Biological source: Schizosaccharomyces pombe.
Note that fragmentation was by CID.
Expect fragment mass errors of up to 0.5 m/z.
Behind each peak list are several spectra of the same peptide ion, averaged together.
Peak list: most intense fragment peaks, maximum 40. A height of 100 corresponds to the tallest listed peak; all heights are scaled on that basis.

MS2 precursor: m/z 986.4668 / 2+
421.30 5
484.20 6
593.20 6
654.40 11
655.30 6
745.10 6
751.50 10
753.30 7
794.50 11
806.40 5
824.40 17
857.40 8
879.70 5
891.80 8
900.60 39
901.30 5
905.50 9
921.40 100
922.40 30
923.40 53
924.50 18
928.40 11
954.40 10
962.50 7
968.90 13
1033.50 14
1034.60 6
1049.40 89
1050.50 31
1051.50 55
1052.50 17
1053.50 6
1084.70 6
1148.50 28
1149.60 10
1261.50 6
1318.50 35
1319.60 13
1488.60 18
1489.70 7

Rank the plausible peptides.
  GDPDVGIGLVGAPAC[+57.0215]GDVM[+15.9949]R [99%]

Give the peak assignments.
{"421.30": "y3", "484.20": "b5", "593.20": "y5", "654.40": "b7", "655.30": "b7 isotope", "745.10": "y15++", "753.30": "y6", "794.50": "y16++", "806.40": "b9-H2O", "824.40": "b9 or y7", "900.60": "y18++", "905.50": "b10-H2O", "921.40": "y8", "922.40": "y8 isotope", "923.40": "b10", "924.50": "b10 isotope", "962.50": "b11-H2O", "1033.50": "b12-H2O", "1034.60": "b12-H2O isotope", "1049.40": "y10", "1050.50": "y10 isotope", "1051.50": "b12", "1052.50": "b12 isotope", "1148.50": "y11", "1149.60": "y11 isotope", "1261.50": "y12", "1318.50": "y13", "1319.60": "y13 isotope", "1488.60": "y15", "1489.70": "y15 isotope"}

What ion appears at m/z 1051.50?
The peak at m/z 1051.50 is b12: the first 12 residues (GDPDVGIGLVGA), charge 1+.

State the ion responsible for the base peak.
At m/z 921.40 the ion is y8, which denotes the last 8 residues (PACGDVMR), charge 1+.